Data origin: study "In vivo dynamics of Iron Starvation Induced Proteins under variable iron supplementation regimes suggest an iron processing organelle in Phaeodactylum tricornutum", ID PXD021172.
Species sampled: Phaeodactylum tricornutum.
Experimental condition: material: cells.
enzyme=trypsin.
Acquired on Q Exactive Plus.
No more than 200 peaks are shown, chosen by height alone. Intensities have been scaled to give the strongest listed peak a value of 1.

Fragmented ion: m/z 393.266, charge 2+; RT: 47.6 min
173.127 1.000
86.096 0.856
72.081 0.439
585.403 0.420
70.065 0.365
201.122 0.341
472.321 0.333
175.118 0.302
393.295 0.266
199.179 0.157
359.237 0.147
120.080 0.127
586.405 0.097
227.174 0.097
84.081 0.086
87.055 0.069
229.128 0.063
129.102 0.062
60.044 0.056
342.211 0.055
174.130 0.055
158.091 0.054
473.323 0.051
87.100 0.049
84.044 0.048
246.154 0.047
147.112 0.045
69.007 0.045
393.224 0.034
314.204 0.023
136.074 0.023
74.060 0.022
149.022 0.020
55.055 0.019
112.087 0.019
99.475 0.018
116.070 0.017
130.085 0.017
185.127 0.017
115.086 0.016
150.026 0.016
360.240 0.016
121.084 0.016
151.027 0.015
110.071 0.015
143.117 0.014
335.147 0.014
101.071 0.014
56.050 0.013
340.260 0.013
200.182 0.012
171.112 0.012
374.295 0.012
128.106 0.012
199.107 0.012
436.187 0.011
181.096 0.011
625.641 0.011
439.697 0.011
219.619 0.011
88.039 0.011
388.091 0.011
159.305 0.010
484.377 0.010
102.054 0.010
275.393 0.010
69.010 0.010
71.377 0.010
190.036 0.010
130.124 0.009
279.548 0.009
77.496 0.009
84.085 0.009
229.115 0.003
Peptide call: SILLALR (0.60) / SIILAIR (0.15)
Leucine and isoleucine cannot be told apart here.
Measured neutral mass: 784.517 Da
Fragment assignments under the best match: 60.044 -> a(1), 86.096 -> immonium L/I, 87.100 -> immonium L/I isotope, 112.087 -> immonium R-17, 158.091 -> y(1)-17, 173.127 -> a(2), 174.130 -> a(2) isotope, 175.118 -> y(1), 185.127 -> internal LA, 199.179 -> internal IL-28, 200.182 -> internal IL-28 isotope, 201.122 -> b(2), 227.174 -> internal IL, 314.204 -> b(3), 340.260 -> internal ILL, 342.211 -> y(3)-17, 359.237 -> y(3), 360.240 -> y(3) isotope, 472.321 -> y(4), 473.323 -> y(4) isotope, 585.403 -> y(5), 586.405 -> y(5) isotope